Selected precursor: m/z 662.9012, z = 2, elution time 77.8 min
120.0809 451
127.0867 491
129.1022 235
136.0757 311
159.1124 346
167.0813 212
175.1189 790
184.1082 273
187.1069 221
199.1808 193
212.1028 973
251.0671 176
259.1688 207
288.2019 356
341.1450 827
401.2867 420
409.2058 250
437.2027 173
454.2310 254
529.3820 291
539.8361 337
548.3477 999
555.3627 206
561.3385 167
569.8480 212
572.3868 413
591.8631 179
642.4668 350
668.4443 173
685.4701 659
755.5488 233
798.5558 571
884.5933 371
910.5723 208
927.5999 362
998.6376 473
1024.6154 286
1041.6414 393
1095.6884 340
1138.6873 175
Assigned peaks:
- y1 +R, 175.1189
- y2 +I, 288.2019
- y3 +I, 401.2867
- y4 +K[Carbamyl], 572.3868
- y5 +L, 685.4701
- y6 +L, 798.5558
- y7 +E, 927.5999
- y8 +N, 1041.6414
- y9 +P, 1138.6873
- y9 2+, 569.8480
- b2 +VS, 187.1069
- y4-NH3, 555.3627
- y5-NH3, 668.4443
- y7-NH3, 910.5723
- y8-NH3, 1024.6154
- y9-NH3 2+, 561.3385
- a2, 159.1124
- internal PN-CO, 184.1082
- internal PN, 212.1028
- internal PNE, 341.1450
- internal PNEL, 454.2310
Call: VSPNELLK[Carbamyl]IIR (prob. 0.90)
Modified residues: carbamylation on K8
Elemental formula: C59H105N17O17
Theoretical neutral mass: 1323.7874 Da
Cleavages seen: 9 of 10
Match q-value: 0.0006
Protein match: S-adenosylmethionine synthase (PTSG_09638, F2ULK1)
Protein's organism: Salpingoeca rosetta
Stretches of unproven order: V1-S2

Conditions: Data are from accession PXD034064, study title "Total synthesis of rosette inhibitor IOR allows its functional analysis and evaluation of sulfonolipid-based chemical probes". Proteolysis was carried out with trypsin.